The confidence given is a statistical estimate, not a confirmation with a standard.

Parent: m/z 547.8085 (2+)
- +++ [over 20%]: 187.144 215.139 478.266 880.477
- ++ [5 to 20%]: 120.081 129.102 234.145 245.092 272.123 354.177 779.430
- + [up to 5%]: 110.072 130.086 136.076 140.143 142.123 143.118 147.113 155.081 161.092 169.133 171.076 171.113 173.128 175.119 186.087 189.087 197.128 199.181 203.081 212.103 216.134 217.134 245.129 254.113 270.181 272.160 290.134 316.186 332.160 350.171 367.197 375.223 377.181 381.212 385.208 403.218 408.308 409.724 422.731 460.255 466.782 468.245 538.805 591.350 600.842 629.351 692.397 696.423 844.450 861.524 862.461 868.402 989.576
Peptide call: TITSTIPFSK
Confidence: very strong
Chemical formula: C50H83N11O16
Calculated monoisotopic mass: 1093.6019 Da
Mass error: +0.5 ppm
Intensity explained: 80%
Bond coverage: 8 of 9
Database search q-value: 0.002
Protein match: Large ribosomal subunit protein eL22 (A0A0F7SG15)
Precursor neutral mass: 1093.602 Da
Cleavage: one end was not made by the enzyme
Order not shown by the fragments: T1-I2
Explained peaks: a(2) (187.144) | y(4) (478.266) | y(8) (880.477) | b(2) (215.139) | y(2) (234.145) | y(7) (779.430) | y(1)-H2O (129.102) | immonium F (120.081) | internal-TST-H2O (272.123) | y(6) (692.397) | y(1) (147.113) | internal-PFS (332.160) | b(4)-H2O (385.208) | y(5) (591.350) | y(4)-H2O (460.255) | y(1)-NH3 (130.086) | b(3) (316.186) | internal-TST (290.134) | y(8)-H2O (862.461) | y(3) (381.212) | internal-TS (189.087) | internal-TS-CO (161.092) | internal-PF (245.129) | y(2)-H2O (216.134) | internal-PF-CO (217.134) | b(2)-H2O (197.128) | a(4) (375.223) | internal-TS-H2O (171.076) | p-H2O 2+ (538.805) | b(4) (403.218)

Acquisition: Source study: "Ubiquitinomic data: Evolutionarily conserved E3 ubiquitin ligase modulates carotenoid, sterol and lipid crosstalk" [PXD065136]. Species of origin: Phaffia rhodozyma. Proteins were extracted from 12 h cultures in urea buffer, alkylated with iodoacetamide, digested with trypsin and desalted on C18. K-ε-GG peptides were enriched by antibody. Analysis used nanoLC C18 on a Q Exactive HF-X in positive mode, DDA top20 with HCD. Experimental condition: strain: CBS 6938; genotype: wild type; material: cells; time: 12 h culture; extract: K-ε-GG ubiquitin remnant peptide enrichment. Enzymatic digestion was performed using trypsin. Note that the data were acquired on Q Exactive HF-X with HCD fragmentation.